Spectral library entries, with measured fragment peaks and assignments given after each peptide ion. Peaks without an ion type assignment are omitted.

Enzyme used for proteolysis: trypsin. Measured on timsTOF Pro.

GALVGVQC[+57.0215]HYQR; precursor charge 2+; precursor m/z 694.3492
242.147 ... 6 = b3+
270.182 ... 2 = LVG internal
285.156 ... 2 = GVQ internal
285.167 ... 3 = y2-H2O+
341.211 ... 4 = b4+
370.243 ... 12 = a5+
384.219 ... 3 = VGVQ internal
398.234 ... 8 = b5+
466.238 ... 6 = y3+
479.299 ... 2 = b6-H2O+
497.309 ... 5 = b6+
524.240 ... 12 = y8++
573.776 ... 17 = y9++
603.294 ... 8 = y4+
621.796 ... 2 = y10-NH3++
630.315 ... 5 = y10++
665.836 ... 1 = y11++
685.836 ... 6 = prec-NH3++
763.325 ... 13 = y5+
891.384 ... 33 = y6+
922.453 ... 6 = b9+
990.451 ... 6 = y7+
991.457 ... 7 = y7+ isotope
1030.445 ... 5 = y8-NH3+
1047.479 ... 100 = y8+
1146.543 ... 7 = y9+
1259.641 ... 2 = y10+
1387.686 ... 96 = prec+
Match confidence: 99%

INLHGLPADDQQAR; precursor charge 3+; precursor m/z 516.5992
284.121 ... 15 = PAD internal
302.097 ... 6 = ADD internal
356.204 ... 6 = y3-H2O+
357.183 ... 13 = y3-NH3+
374.220 ... 31 = y3+
442.200 ... 7 = y8-NH3++
450.284 ... 8 = a4+
457.246 ... 10 = b9-H2O++
478.279 ... 11 = b4+
485.243 ... 23 = y4-NH3+
502.272 ... 41 = y4+
518.265 ... 13 = b5-NH3+
535.297 ... 89 = b5+
595.791 ... 6 = y11-NH3++
599.290 ... 8 = y5-H2O+
617.298 ... 73 = y5+
648.381 ... 54 = b6+
708.859 ... 10 = y13-H2O++
732.322 ... 100 = y6+
786.345 ... 24 = y7-NH3+
803.360 ... 54 = y7+
816.471 ... 7 = b8+
882.407 ... 14 = y8-H2O+
900.419 ... 35 = y8+
1070.532 ... 6 = y10+
Match confidence: 99%